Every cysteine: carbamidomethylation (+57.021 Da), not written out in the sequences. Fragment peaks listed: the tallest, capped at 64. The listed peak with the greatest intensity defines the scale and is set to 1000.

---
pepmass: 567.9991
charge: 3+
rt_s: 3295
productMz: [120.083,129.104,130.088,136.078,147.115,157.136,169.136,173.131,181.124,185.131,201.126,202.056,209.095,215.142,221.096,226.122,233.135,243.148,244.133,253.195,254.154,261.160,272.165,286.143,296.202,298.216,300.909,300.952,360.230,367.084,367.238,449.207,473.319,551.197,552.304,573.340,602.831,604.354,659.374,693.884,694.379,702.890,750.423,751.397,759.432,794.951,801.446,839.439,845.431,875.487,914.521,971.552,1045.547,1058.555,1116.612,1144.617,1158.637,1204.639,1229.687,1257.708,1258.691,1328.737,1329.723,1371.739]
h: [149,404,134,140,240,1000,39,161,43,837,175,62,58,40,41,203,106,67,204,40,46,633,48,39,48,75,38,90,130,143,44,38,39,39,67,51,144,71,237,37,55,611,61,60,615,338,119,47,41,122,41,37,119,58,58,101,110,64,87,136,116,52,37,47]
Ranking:
- LALSLTIDRDMLVNK (confidence 99%)
Molecular formula: C74H132N20O23S
Calculated mass: 1700.9495 Da
Precursor error: +15.2 ppm
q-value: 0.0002
Species: Brochothrix thermosphacta
Neutral mass: 1700.975 Da
Assignments:
ion	m/z
y1	147.12
y2	261.16
y3	360.23
y4	473.32
y5	604.35
y7	875.49
y9^2	552.30
y10^2	602.83
y11^2	659.37
y12^2	702.89
y13^2	759.43
y14^2	794.95
b2	185.13
b3	298.22
y1-H2O	129.10
y1-NH3	130.09
y2-H2O	243.15
y2-NH3	244.13
y12-H2O^2	693.88
y12-NH3^2	694.38
y13-H2O^2	750.42
b4-H2O	367.24
a2	157.14
internal LS-CO	173.13
internal LS	201.13
internal LT	215.14
internal ALS-H2O	254.15
internal ALS	272.17

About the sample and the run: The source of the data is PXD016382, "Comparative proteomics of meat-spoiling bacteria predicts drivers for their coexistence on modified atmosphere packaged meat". Experimental condition: material: bacterial cells; medium: meat simulation medium; time: exponential growth phase. Protease: trypsin. Precursors were fragmented using HCD; instrument: Q Exactive HF-X.